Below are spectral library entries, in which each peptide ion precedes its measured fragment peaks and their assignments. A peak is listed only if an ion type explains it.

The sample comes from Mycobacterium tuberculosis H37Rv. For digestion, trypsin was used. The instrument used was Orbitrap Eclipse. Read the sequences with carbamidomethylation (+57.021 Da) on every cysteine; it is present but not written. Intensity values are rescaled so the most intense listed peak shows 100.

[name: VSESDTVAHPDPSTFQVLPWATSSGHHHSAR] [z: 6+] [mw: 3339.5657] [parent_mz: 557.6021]
idx | m/z | intensità (%) | assegnazione
1 | 110.071 | 11 | Imm-H
2 | 120.081 | 85 | Imm-F
3 | 159.092 | 15 | Imm-W
4 | 159.113 | 14 | a2
5 | 169.098 | 8 | b2-H2O
6 | 175.119 | 17 | y1
7 | 187.108 | 16 | b2
8 | 189.088 | 8 | ST internal
9 | 200.139 | 12 | QV-CO internal
10 | 217.082 | 13 | SE internal
11 | 228.134 | 6 | QV internal
12 | 246.157 | 6 | y2
13 | 256.145 | 30 | PW-CO internal
14 | 276.135 | 21 | FQ internal
15 | 284.143 | 42 | PW internal
16 | 298.141 | 10 | b3-H2O
17 | 304.158 | 14 | y5^2
18 | 333.189 | 17 | y3
19 | 355.178 | 9 | PWA internal
20 | 359.170 | 6 | WAT internal
21 | 372.686 | 6 | y6^2
22 | 444.716 | 14 | y8^2
23 | 445.209 | 7 | y12^3
24 | 470.249 | 29 | y4
25 | 477.563 | 74 | y13^3
26 | 488.230 | 37 | y9^2
27 | 529.750 | 11 | y10-H2O^2
28 | 538.754 | 59 | y10^2
29 | 565.269 | 24 | y11-H2O^2
30 | 574.273 | 77 | y11^2
31 | 601.253 | 8 | b6-H2O
32 | 607.309 | 28 | y5
33 | 658.303 | 10 | y12-H2O^2
34 | 658.808 | 13 | y12-H2O^2+i
35 | 667.313 | 34 | y12^2
36 | 703.315 | 9 | b14-H2O^2
37 | 703.819 | 12 | b14-H2O^2+i
38 | 706.835 | 24 | y13-H2O^2
39 | 712.322 | 8 | b14^2
40 | 715.840 | 100 | y13^2
41 | 772.380 | 15 | y14^2
42 | 801.387 | 10 | y7
43 | 926.419 | 9 | b9
44 | 1023.485 | 6 | b10
45 | 1076.505 | 7 | y10
46 | 1138.503 | 7 | b11
47 | 1147.537 | 17 | y11
Certainty: 99%

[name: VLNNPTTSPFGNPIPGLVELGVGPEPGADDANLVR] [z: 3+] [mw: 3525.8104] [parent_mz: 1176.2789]
idx | m/z | intensità (%) | assegnazione
1 | 127.086 | 6 | PG-CO internal
2 | 155.081 | 17 | PG internal
3 | 175.119 | 12 | y1
4 | 183.149 | 12 | PI-CO internal
5 | 185.164 | 5 | a2
6 | 199.107 | 5 | PT internal
7 | 211.144 | 4 | PI internal
8 | 213.160 | 4 | b2
9 | 227.102 | 9 | PE internal
10 | 268.165 | 28 | IPG internal
11 | 274.188 | 6 | y2
12 | 284.124 | 8 | GPE internal
13 | 341.145 | 4 | PGAD internal
14 | 367.234 | 23 | PGLV internal
15 | 387.272 | 4 | y3
16 | 416.194 | 10 | PFGN internal
17 | 441.245 | 7 | b4
18 | 496.278 | 41 | PGLVE internal
19 | 514.263 | 42 | y10^2
20 | 572.353 | 29 | y5
21 | 609.359 | 13 | PGLVEL internal
22 | 622.318 | 5 | b6-NH3
23 | 626.332 | 8 | PFGNPI internal
24 | 655.823 | 7 | y13^2
25 | 687.379 | 24 | y6
26 | 696.344 | 4 | y14-H2O^2
27 | 705.362 | 7 | y14^2
28 | 722.387 | 5 | b7-H2O
29 | 723.376 | 6 | b7-NH3
30 | 740.390 | 6 | b7
31 | 809.417 | 9 | b8-H2O
32 | 810.409 | 10 | b8-NH3
33 | 827.427 | 14 | b8
34 | 873.449 | 5 | y8
35 | 930.466 | 12 | y9
36 | 1010.500 | 4 | y10-NH3
37 | 1027.518 | 100 | y10
38 | 1038.041 | 5 | y21^2
39 | 1038.546 | 8 | y21^2+i
40 | 1128.560 | 6 | b11
41 | 1138.544 | 3 | y11-H2O
42 | 1139.550 | 4 | y11-H2O+i
43 | 1156.565 | 5 | y11
44 | 1224.601 | 4 | b12-H2O
45 | 1225.596 | 9 | b12-NH3
46 | 1242.614 | 25 | b12
47 | 1253.614 | 79 | y12
48 | 1310.638 | 91 | y13
49 | 1409.706 | 10 | y14
50 | 1435.727 | 7 | b14-NH3
51 | 1436.731 | 8 | b14-NH3+i
52 | 1452.754 | 15 | b14
53 | 1453.755 | 17 | b14+i
54 | 1466.727 | 19 | y15
Certainty: 99%

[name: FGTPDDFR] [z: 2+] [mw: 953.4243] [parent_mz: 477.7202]
idx | m/z | intensità (%) | assegnazione
1 | 112.086 | 5 | Imm-R-NH3
2 | 120.080 | 60 | Imm-F
3 | 157.109 | 6 | y1-H2O
4 | 158.092 | 8 | y1-NH3
5 | 175.118 | 45 | y1
6 | 177.102 | 10 | a2
7 | 205.097 | 28 | b2
8 | 305.160 | 7 | y2-NH3
9 | 322.187 | 100 | y2
10 | 325.151 | 34 | y5^2
11 | 328.117 | 8 | PDD internal
12 | 395.181 | 18 | y7-H2O^2
13 | 437.215 | 14 | y3
14 | 552.243 | 27 | y4
15 | 649.295 | 73 | y5
16 | 750.349 | 6 | y6
17 | 789.350 | 10 | y7-H2O
18 | 807.370 | 22 | y7
Certainty: 99%